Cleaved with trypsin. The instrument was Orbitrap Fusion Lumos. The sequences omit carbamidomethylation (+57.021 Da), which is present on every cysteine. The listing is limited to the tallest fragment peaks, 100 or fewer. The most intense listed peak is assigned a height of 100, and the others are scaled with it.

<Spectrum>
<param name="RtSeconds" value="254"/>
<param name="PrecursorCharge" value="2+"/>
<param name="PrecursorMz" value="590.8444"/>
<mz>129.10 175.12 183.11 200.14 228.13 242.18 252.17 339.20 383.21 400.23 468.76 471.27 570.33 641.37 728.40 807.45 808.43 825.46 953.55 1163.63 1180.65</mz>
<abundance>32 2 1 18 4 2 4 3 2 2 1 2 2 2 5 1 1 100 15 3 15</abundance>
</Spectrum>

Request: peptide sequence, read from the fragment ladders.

Precursor m/z 590.8444 at 2+ works out to 1179.674 Da neutral mass.

y ions, from the C-terminus, starting at water plus a proton (19.018):
y1 175.12: +156.10 = R
y3 400.23: +225.11 = a gap that may be P + Q (this step gives no order)
y4 471.27: +71.04 = A
y5 570.33: +99.06 = V
y6 641.37: +71.04 = A
y7 728.40: +87.03 = S
y8 825.46: +97.06 = P
y9 953.55: +128.09 = K
MH+ - last y ion: 227.13 = a gap that may be A + R, or L/I + N, or Q + V (this step gives no order)

The steps fix [227.13]KPSAVA[225.11]R, where a mass stands for residues that they leave open.

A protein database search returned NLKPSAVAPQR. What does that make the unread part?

NL weighs 227.127, for the gap of 227.13.
PQ weighs 225.111, for the gap of 225.11.
Calculated mass 1179.672 Da; observed 1179.674 Da.

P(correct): 99%
Peak assignments:
  175.12 y1
  400.23 y3
  471.27 y4
  570.33 y5
  641.37 y6
  728.40 y7
  825.46 y8
  953.55 y9
  228.13 b2
  383.21 y3-NH3
  807.45 y8-H2O
  808.43 y8-NH3
  468.76 y9-NH3²⁺
  339.20 b3-NH3
  200.14 a2
  242.18 int(LK)